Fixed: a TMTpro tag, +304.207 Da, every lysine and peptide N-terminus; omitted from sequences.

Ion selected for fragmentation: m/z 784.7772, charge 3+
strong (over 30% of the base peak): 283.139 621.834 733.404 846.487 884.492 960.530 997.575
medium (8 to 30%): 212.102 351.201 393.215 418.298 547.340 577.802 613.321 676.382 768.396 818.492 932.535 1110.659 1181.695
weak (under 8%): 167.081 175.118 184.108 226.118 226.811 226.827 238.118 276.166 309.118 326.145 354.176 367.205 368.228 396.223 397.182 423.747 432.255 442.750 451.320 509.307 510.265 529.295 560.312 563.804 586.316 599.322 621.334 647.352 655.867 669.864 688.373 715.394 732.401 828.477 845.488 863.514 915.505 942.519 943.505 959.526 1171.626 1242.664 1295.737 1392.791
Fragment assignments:
175.118 y1
184.108 int(NP-CO)
212.102 int(NP)
226.118 int(PQ)
276.166 y2
283.139 int(PNA)
326.145 int(NPN)
354.176 int(PQQ)
393.215 y7²⁺
396.223 int(PNAI)
397.182 int(NPNA)
418.298 b1
432.255 y4
442.750 y8²⁺
509.307 int(PNAIL)
510.265 int(PQQGV)
547.340 b2
560.312 y5
676.382 b3
688.373 y6
715.394 b4-H2O
733.404 b4
768.396 y7-NH3
818.492 a5
828.477 b5-H2O
846.487 b5
884.492 y8
932.535 a6
942.519 b6-H2O
943.505 b6-NH3
960.530 b6
997.575 y9
1110.659 y10
1171.626 b8
1181.695 y11
1242.664 b9
1295.737 y12
1392.791 y13
Rank 1: LEEGLNPNAILVPQQGVTR
Assignment confidence: 0.99
Modified residues: only the fixed ones | Elemental formula: C97[13C]7H175N27[15N]2O32 | Calculated mass: 2351.3133 Da | Error: -1.5 ppm | Explained intensity: 74% | Neutral mass: 2351.310 Da | Order not shown by the fragments: G16-V17

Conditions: Proteins were proteolysed with trypsin. MS/MS acquired on Orbitrap Fusion Lumos.